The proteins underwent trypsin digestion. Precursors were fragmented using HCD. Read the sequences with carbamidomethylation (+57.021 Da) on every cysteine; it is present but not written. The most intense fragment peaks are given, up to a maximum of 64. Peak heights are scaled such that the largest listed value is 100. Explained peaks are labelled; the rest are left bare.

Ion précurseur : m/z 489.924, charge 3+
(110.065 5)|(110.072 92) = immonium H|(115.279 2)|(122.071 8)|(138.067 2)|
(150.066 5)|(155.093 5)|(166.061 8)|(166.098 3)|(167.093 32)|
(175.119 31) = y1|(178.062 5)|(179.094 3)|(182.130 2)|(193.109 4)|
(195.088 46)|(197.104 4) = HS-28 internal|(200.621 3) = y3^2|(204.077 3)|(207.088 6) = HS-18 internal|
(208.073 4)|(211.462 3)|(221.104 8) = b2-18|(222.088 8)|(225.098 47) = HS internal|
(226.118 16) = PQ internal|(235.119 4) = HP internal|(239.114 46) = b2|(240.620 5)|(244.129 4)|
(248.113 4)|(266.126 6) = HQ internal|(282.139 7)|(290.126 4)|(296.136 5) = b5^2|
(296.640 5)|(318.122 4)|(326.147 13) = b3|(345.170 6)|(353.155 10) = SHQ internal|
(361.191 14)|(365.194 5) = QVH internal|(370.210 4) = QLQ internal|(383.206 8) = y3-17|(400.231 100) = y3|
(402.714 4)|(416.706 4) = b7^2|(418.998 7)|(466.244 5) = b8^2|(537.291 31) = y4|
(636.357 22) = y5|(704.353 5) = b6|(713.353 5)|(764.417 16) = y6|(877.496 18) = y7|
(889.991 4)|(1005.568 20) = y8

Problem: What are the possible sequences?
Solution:
- THSHQLQVHPQR (high)

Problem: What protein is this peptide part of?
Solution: Oleosin 5 (At3g01570, Q9SS98), residues 6 to 17.